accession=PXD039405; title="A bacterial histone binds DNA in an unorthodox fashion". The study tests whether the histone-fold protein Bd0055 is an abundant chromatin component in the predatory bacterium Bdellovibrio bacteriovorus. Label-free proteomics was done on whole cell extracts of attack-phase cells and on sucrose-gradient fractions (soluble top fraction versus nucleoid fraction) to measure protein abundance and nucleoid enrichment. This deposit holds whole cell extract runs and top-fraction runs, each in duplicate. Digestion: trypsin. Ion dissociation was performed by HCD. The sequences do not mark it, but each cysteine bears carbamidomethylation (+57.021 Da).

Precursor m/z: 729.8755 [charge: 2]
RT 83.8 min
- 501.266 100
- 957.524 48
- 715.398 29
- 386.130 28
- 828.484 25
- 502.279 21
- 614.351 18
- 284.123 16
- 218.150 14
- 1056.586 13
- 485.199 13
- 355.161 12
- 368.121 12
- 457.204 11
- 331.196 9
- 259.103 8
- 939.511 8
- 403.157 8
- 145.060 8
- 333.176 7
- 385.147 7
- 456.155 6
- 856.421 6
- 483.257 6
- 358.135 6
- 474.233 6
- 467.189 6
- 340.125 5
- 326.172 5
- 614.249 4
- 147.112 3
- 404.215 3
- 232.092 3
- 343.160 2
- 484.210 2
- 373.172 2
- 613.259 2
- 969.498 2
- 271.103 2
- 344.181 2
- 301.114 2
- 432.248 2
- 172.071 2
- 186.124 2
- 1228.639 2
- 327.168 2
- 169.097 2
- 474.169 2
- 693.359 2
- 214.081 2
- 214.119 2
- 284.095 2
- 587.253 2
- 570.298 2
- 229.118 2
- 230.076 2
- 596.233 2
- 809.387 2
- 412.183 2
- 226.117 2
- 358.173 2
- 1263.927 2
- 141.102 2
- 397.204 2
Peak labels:
141.102	int(PA-CO)
145.060	b2
147.112	y1
169.097	int(PA)
172.071	int(GN)
186.124	int(NV-CO)
214.081	b3-H2O
214.119	int(NV)
218.150	y2
229.118	int(VE)
232.092	b3
259.103	int(SGN)
271.103	b4-H2O
284.123	int(PAD)
326.172	int(ELT-H2O)
333.176	y3
343.160	int(NVE)
344.181	int(ELT)
355.161	int(PADA)
358.173	int(SGNV)
385.147	b5-H2O
386.130	b5-NH3
403.157	b5
404.215	y4
483.257	y5-H2O
484.210	b6-H2O
485.199	b6-NH3
501.266	y5
613.259	b7-H2O
614.351	y6
715.398	y7
828.484	y8
939.511	y9-H2O
957.524	y9
1056.586	y10
Suggested sequence: SGSGNVELTLPADAK
Match confidence: 0.99
Other possibilities: none found
Chemical formula: C61H103N17O24
Calculated mass: 1457.7362 Da
Intensity explained: 77%
Bond coverage: 12 of 14
Organism: Bdellovibrio bacteriovorus
Residues whose order the peaks leave open: S1-G2, G4-N5